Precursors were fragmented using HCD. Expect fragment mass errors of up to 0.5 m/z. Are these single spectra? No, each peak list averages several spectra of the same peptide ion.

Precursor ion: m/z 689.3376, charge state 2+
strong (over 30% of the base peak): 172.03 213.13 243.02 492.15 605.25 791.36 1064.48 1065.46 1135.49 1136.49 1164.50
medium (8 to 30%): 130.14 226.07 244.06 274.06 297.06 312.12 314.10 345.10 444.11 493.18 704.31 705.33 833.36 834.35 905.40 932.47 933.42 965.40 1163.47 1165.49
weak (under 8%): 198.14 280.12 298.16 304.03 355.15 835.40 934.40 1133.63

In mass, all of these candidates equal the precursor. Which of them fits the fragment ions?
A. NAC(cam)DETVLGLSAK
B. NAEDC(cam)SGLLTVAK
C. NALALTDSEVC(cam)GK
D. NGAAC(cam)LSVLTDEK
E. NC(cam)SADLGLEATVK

Answer: D
Tally of matched b and y ions: 0 for A, 0 for B, 0 for C, 9 for D and 0 for E.

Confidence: 99%
Identified fragments: y4 492.15, y5 +L 605.25, y6 +V 704.31, y7 +S 791.36, y9 +C(cam)L 1064.48, y10 +A 1135.49, b2 +NG 172.03, b3 +A 243.02, b4 +A 314.10, b3-NH3 226.07, b4-NH3 297.06, y4 isotope 493.18, y6 isotope 705.33, y9 isotope 1065.46, y10 isotope 1136.49